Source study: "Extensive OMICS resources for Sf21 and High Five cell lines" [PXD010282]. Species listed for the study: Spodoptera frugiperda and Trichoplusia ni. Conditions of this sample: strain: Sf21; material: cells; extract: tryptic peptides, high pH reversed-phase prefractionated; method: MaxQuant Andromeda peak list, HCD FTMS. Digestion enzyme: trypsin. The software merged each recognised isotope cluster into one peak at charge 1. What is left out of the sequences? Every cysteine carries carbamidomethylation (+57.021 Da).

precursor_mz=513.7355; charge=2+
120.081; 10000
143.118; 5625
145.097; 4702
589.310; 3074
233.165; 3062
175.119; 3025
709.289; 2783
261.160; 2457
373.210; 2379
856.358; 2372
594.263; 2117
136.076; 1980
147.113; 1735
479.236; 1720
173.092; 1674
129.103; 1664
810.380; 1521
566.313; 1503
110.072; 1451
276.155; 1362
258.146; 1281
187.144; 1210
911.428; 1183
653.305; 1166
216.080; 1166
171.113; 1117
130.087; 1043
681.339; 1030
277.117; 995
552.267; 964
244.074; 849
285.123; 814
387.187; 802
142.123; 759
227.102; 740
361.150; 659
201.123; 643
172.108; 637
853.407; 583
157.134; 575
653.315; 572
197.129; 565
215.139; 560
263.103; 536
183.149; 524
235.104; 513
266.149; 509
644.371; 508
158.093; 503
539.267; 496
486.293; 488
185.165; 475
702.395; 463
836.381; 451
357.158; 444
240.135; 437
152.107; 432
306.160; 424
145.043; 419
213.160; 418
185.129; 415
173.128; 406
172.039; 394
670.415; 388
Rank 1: GLFDDNW[+3.9949]R [90%]
Chemical formula: C45H63N13O15
Calculated monoisotopic mass: 1025.4567 Da
Error: -0.2 ppm
Matched intensity: 34%
Observed mass: 1025.456 Da
Order taken from the database: G1-L2, N6-W7
Assignments:
| m/z | ion |
|---|---|
| 175.12 | y1+ |
| 479.24 | y3+ |
| 594.26 | y4+ |
| 709.29 | y5+ |
| 856.36 | y6+ |
| 171.11 | b2+ |
| 158.09 | y1-NH3+ |
| 143.12 | a2+ |
| 120.08 | imm. F |